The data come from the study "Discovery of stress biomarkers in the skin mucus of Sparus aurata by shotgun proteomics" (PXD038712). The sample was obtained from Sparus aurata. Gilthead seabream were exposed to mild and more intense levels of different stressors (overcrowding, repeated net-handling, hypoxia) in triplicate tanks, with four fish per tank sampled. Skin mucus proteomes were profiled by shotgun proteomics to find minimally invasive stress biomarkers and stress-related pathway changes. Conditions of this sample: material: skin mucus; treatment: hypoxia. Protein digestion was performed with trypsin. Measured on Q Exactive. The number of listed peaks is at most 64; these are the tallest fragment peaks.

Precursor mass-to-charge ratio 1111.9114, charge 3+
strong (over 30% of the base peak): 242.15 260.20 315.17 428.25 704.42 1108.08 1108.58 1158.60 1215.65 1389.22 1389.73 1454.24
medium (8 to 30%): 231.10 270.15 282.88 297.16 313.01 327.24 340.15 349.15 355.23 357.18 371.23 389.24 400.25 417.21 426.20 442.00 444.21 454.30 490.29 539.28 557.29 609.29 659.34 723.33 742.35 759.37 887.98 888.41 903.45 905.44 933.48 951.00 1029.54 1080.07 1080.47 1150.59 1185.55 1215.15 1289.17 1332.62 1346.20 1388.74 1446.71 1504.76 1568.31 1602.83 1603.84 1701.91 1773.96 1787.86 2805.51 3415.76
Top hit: SLNLESNFITGTGVQAVVDALRDNDTLTEIK
Certainty: 99%
Bonds covered: 15 of 30
Protein: Tropomodulin 2 (TMOD3, A0A671XXZ7)
Residues: 254-284
Organism: Sparus aurata
Order not shown by the fragments: S1-N3, S6-F8, G11-V14, Q15-A16, V18-D19, A20-D23, N24-D25, T26-L27, I30-K31
Labelled peaks: y2 at 260.20, b3-H2O at 297.16, b3 at 315.17, internal SNF at 349.15, internal NLE at 357.18, y3-H2O at 371.23, y3 at 389.24, a4 at 400.25, b4 at 428.25, internal NLES at 444.21, y4 at 490.29, b5-H2O at 539.28, b5 at 557.29, y6 at 704.42, b8-NH3 at 888.41, b8 at 905.44, y8 at 933.48, y17²⁺ at 951.00, y21²⁺ at 1108.08, y22²⁺ at 1158.60, y23²⁺ at 1215.15, y12 at 1388.74, y26²⁺ at 1389.22, y26²⁺ 13C at 1389.73, y14 at 1602.83, y14 13C at 1603.84, y15 at 1701.91